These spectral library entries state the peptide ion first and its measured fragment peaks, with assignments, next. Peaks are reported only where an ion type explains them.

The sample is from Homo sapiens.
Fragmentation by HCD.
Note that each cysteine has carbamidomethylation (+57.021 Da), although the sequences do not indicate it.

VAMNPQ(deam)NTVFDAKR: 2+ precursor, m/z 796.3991
1176.591  100% <y10>
588.798  48% <y10^2>
636.342  39% <y5>
374.247  37% <y3>
950.502  32% <y8>
175.117  30% <y1>
735.405  20% <y6>
836.458  19% <y7>
489.278  17% <y4>
580.287  17% <y10-NH3^2>
227.100  16% <int PQ(deam)>
1159.565  14% <y10-NH3>
1079.537  14% <y9>
341.142  13% <int NPQ(deam)>
645.819  5% <y11^2>
199.106  4% <int PQ(deam)-CO>
303.210  3% <y2>
171.111  3% <b2>
120.080  2% <immonium F>
Confidence: fairly high

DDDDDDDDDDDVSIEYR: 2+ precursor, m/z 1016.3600
667.345  100% <y5>
467.228  53% <y3>
338.185  41% <y2>
231.063  39% <b2>
346.090  31% <b3>
461.122  26% <b4>
576.144  26% <b5>
1111.500  26% <y9>
1341.561  24% <y11>
1226.534  23% <y10>
580.312  20% <y4>
766.414  19% <y6>
996.470  17% <y8>
558.136  17% <b5-H2O>
1456.579  15% <y12>
175.120  15% <y1>
881.432  14% <y7>
673.162  14% <b6-H2O>
443.110  14% <b4-H2O>
203.068  13% <a2>
328.080  7% <b3-H2O>
788.186  6% <b7-H2O>
1571.622  6% <y13>
691.170  5% <b6>
Confidence: high

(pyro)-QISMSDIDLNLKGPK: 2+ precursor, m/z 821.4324
312.155  100% <b3>
301.186  67% <y3>
884.520  61% <y8>
104.053  57% <immonium M>
129.102  47% <y1-H2O>
1199.660  43% <y11>
191.084  39% <int SM-CO>
429.281  35% <y4>
769.493  33% <y7>
219.079  29% <int SM>
197.128  26% <a2>
343.161  25% <int DLN>
997.602  24% <y9>
656.408  24% <y6>
1112.628  24% <y10>
244.165  17% <y2>
542.365  17% <y5>
201.123  16% <int IS>
431.176  16% <int SDID>
229.118  16% <int DI>
456.244  15% <int IDLN>
147.112  15% <y1>
443.195  14% <b4>
306.111  14% <int SMS>
228.134  14% <int LN>
421.138  13% <int SMSD>
334.106  13% <int MSD>
425.185  13% <b4-H2O>
294.144  13% <b3-H2O>
225.123  13% <b2>
101.071  12% <immonium Q>
530.227  11% <b5>
284.160  11% <a3>
186.123  10% <int KG>
203.066  9% <int SD>
242.186  9% <int LK>
344.145  9% <int DID>
200.139  8% <int LN-CO>
341.217  7% <int LNL>
288.101  7% <int SMS-H2O>
Confidence: high

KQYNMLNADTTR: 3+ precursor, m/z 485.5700
677.321  100% <y6>
377.215  77% <y3>
517.240  54% <b4-NH3>
492.242  50% <y4>
665.308  50% <b5>
563.279  39% <y5>
175.119  39% <y1>
660.296  38% <y6-NH3>
648.282  35% <b5-NH3>
136.076  24% <immonium Y>
534.268  23% <b4>
158.093  15% <y1-NH3>
276.167  12% <y2>
278.111  11% <int YN>
228.135  9% <int LN>
240.134  9% <b2-NH3>
292.129  9% <int QY>
790.409  9% <y7>
773.386  8% <y7-NH3>
120.081  8% <b2-H2O^2>
409.154  7% <int YNM>
259.141  7% <y2-NH3>
474.231  6% <y4-H2O>
257.161  6% <b2>
239.151  6% <b2-H2O>
475.217  6% <y4-NH3>
186.088  5% <int NA>
647.296  5% <b5-H2O>
659.308  5% <y6-H2O>
545.266  5% <y5-H2O>
Confidence: fairly high